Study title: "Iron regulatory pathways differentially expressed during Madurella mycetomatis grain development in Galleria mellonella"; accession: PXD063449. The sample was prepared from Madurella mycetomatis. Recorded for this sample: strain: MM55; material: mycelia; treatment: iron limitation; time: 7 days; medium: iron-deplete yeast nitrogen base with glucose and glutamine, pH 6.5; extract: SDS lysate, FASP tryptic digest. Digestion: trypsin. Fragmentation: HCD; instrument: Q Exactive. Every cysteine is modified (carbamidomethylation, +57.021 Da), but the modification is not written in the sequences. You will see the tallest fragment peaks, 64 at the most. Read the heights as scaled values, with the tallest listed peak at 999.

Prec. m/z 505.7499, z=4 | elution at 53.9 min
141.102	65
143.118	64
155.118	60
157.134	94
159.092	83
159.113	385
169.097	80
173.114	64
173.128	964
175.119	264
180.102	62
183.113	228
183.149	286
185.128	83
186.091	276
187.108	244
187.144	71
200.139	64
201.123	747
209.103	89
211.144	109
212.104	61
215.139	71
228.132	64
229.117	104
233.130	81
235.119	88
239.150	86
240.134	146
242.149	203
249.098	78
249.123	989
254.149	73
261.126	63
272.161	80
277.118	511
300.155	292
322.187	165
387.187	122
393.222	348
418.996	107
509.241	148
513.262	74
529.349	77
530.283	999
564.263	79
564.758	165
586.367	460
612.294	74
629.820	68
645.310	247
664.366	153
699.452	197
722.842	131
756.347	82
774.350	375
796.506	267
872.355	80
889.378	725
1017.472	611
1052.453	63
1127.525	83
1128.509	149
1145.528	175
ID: FEVSLADLQKDEDHAFR
How sure: high, 99%
Mods: none
Error: +0.4 ppm
Explained intensity: 75%
Protein match: Small ribosomal subunit protein eS1 (RPS1, A0A175WDK0)
Taxon: Madurella mycetomatis
Observed mass: 2018.970 Da
Termini: one end was not made by the enzyme
Order not fixed by the main ion series: F1-E2, V3-L5, A6-L8
Matched peaks:
141.102	65 ?
143.118	64 ?
155.118	60 ?
157.134	94 LA-CO internal
159.092	83 ?
159.113	385 VS-CO internal
169.097	80 VS-H2O internal
173.114	64 ?
173.128	964 SL-CO internal
175.119	264 y1
180.102	62 ?
183.113	228 SL-H2O internal
183.149	286 ?
185.128	83 LA internal
186.091	276 ?
187.108	244 VS internal
187.144	71 ?
200.139	64 ?
201.123	747 SL internal
209.103	89 HA internal
211.144	109 ?
212.104	61 ?
215.139	71 ?
228.132	64 ?
229.117	104 EV internal
233.130	81 ?
235.119	88 ?
239.150	86 ?
240.134	146 ?
242.149	203 LQ internal
249.098	78 ?
249.123	989 a2
254.149	73 SLA-H2O internal
261.126	63 ?
272.161	80 SLA internal
277.118	511 b2
300.155	292 LAD internal
322.187	165 y2
387.187	122 SLAD internal
393.222	348 y3
418.996	107 ?
509.241	148 y8++
513.262	74 y4-NH3
529.349	77 ?
530.283	999 y4
564.263	79 y9-H2O++
564.758	165 y9-NH3++
586.367	460 ?
612.294	74 ?
629.820	68 ?
645.310	247 y5
664.366	153 ?
699.452	197 ?
722.842	131 y12++
756.347	82 y6-H2O
774.350	375 y6
796.506	267 ?
872.355	80 y7-NH3
889.378	725 y7
1017.472	611 y8
1052.453	63 ?
1127.525	83 y9-H2O
1128.509	149 y9-NH3
1145.528	175 y9